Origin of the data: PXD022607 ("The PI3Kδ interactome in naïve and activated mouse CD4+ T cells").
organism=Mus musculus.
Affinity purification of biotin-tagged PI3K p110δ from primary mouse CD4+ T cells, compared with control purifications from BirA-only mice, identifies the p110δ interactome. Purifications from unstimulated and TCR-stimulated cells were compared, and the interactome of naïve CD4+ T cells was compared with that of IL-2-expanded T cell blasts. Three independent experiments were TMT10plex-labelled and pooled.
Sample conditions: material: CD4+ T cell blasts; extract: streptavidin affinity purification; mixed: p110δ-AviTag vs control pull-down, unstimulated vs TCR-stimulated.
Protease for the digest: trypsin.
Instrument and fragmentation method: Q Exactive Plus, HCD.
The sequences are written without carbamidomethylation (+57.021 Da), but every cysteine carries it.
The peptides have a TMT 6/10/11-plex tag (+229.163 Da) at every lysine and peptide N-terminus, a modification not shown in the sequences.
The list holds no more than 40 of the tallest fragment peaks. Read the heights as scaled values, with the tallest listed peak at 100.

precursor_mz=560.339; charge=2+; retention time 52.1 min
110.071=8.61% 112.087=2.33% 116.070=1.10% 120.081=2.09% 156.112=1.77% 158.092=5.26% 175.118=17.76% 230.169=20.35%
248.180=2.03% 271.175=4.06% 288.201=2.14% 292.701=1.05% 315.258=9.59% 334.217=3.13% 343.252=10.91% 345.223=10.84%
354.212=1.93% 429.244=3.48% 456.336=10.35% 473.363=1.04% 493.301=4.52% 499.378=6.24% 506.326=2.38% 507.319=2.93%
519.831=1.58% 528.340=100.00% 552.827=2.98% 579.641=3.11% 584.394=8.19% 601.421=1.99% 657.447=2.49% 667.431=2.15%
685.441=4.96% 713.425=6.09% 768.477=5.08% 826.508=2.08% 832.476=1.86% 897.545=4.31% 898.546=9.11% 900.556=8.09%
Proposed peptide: ILQTM[+15.9949]LR [0.99]
Elemental formula: C46[13C]4H91N12[15N]O13S
Monoisotopic mass: 1118.6685 Da
Share of listed intensity explained: 71%
From protein: Integrator complex subunit 4 (Ints4, Q8CIM8)
Protein positions: 799-805
Species: Mus musculus
Neutral mass: 1118.663 Da
Fragment annotation: 528.34 [prec-CH4SO^2], 230.17 [cleaved tag], 175.12 [y1], 343.25 [b1], 456.34 [b2], 315.26 [a1], 584.39 [b3], 713.43 [y6-CH4SO], 158.09 [y1-NH3], 768.48 [b5-CH4SO], 685.44 [b4], 271.18 [y2-NH3], 657.45 [a4], 112.09 [R-NH3 immonium], 667.43 [b4-H2O], 288.20 [y2], 832.48 [b5]